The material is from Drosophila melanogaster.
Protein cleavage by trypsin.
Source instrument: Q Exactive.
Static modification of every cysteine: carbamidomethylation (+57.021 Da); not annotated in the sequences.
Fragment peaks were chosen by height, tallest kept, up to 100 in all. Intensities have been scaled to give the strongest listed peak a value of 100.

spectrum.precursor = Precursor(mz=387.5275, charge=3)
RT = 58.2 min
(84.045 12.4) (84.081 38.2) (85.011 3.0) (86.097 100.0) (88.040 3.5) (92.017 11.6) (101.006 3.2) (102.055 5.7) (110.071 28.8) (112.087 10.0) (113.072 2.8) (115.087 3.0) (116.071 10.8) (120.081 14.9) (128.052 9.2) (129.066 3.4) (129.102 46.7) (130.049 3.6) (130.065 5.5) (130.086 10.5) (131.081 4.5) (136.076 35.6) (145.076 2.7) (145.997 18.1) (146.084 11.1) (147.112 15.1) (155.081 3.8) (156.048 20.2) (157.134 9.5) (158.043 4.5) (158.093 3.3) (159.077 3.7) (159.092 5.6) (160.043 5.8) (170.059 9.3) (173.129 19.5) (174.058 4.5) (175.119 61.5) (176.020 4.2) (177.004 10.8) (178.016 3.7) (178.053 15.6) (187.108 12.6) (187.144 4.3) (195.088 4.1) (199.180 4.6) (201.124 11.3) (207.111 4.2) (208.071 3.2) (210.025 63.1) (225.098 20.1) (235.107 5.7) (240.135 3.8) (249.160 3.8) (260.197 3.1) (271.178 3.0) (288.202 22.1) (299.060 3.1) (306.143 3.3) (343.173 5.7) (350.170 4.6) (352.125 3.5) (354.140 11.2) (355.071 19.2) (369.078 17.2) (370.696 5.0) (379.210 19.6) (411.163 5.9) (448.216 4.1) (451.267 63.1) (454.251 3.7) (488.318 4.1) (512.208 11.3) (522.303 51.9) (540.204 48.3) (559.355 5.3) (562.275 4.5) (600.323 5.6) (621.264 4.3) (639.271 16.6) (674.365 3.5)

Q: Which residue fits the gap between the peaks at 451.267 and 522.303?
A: The distance between the peaks is 71.036, which fits the residue mass of alanine (A), 71.037.

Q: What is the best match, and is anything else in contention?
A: SHEGEVAYIR
Chance of being right: 0.99

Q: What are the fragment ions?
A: imm E-H2O at 84.045 | imm L/I at 86.097 | imm E at 102.055 | imm H at 110.071 | imm R-NH3 at 112.087 | imm Y at 136.076 | y1-NH3 at 158.093 | y1 at 175.119 | int. AY-CO at 207.111 | b2 at 225.098 | int. AY at 235.107 | y2-NH3 at 271.178 | y2 at 288.202 | b3 at 354.140 | b4 at 411.163 | y3 at 451.267 | a5 at 512.208 | y4 at 522.303 | b5 at 540.204 | b6-H2O at 621.264 | b6 at 639.271